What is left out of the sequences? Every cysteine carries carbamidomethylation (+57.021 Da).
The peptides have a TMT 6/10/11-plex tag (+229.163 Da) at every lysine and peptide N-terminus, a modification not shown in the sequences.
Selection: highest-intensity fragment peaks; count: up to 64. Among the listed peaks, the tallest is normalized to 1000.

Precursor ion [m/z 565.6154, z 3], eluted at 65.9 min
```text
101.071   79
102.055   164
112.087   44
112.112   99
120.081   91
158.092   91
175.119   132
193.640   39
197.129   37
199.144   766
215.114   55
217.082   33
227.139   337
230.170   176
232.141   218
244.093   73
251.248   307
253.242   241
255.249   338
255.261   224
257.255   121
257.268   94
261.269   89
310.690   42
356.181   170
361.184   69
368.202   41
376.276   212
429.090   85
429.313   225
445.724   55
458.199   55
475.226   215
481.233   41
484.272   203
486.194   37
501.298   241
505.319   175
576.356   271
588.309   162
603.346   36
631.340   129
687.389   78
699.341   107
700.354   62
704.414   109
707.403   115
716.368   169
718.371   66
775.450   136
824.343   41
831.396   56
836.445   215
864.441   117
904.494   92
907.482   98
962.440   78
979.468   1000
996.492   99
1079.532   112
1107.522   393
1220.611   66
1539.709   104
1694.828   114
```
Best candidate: RDFSEDQLNEGR
Certainty: 0.99
Lower-ranked matches: none
Modifications: only the fixed ones | Chemical formula: C67[13C]4H112N21[15N]O26 | Bonds covered: 10 of 11 | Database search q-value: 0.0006 | Protein: Transgelin (A0A3Q2DJT9) | Residues: 159-170 | Organism: Cyprinodon variegatus
Matched peaks:
  101.07 imm(Q)
  102.06 imm(E)
  112.09 imm(R-NH3)
  120.08 imm(F)
  158.09 y1-NH3
  175.12 y1
  193.64 b1²⁺
  215.11 y2-NH3
  230.17 cleaved tag
  232.14 y2
  361.18 y3
  368.20 b4²⁺
  458.20 y4-NH3
  475.23 y4
  481.23 b6-H2O²⁺
  484.27 b2-NH3
  501.30 b2
  588.31 y5
  631.34 b3-NH3
  699.34 y6-NH3
  716.37 y6
  718.37 b4-NH3
  831.40 y7
  836.45 a5
  864.44 b5
  962.44 b6-NH3
  979.47 b6
  1079.53 a7
  1107.52 b7
  1220.61 b8
  1694.83 p

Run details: The specimen is from Cyprinodon variegatus. Experimental condition: run type: fraction series; material: liver; sex: male; TMT mix: 5 ethinyl estradiol 100 ng/L pools and 5 solvent control (DMSO) pools; time: 7 days exposure. Enzyme used for proteolysis: trypsin. The spectra were recorded on LTQ Orbitrap Elite.